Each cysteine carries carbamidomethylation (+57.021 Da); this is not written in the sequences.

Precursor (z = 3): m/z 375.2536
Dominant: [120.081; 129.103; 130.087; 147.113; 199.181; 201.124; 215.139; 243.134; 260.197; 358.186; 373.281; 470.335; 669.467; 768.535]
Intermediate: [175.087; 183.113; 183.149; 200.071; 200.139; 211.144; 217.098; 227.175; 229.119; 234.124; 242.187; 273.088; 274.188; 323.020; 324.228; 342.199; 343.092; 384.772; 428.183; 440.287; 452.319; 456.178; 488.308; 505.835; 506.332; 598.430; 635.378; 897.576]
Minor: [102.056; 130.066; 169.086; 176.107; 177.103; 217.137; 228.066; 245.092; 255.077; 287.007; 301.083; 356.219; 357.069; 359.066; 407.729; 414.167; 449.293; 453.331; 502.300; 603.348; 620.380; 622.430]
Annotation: 147.11 -> y1, 260.20 -> y2, 373.28 -> y3, 470.34 -> y4, 598.43 -> y5, 669.47 -> y6, 768.54 -> y7, 384.77 -> y7++, 897.58 -> y8, 449.29 -> y8++, 505.84 -> y9++, 227.18 -> b2, 356.22 -> b3, 129.10 -> y1-H2O, 130.09 -> y1-NH3, 242.19 -> y2-H2O, 440.29 -> y8-H2O++, 199.18 -> a2, 183.15 -> int. PL-CO, 200.14 -> int. AK, 201.12 -> int. EV-CO, 211.14 -> int. PL, 215.14 -> int. LE-CO, 229.12 -> int. EV, 243.13 -> int. LE, 324.23 -> int. PLL, 102.06 -> Imm-E, 506.33 -> y9++ isotope
Top candidate: ILEVAKPLLK
P(correct): 0.99
Close rivals: none
PTMs: none
Molecular formula: C54H98N12O13
Mass error: +1.2 ppm
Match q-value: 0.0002
Source protein: ABC-type transport system, methionine-specific substrate-binding lipoprotein (metQ, Q18C11)
Measured neutral mass: 1122.739 Da
Residues whose order the peaks leave open: none

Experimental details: Sample: Clostridioides difficile 630. Cleaved with trypsin. Tandem mass spectra were obtained on Q Exactive HF by means of HCD fragmentation.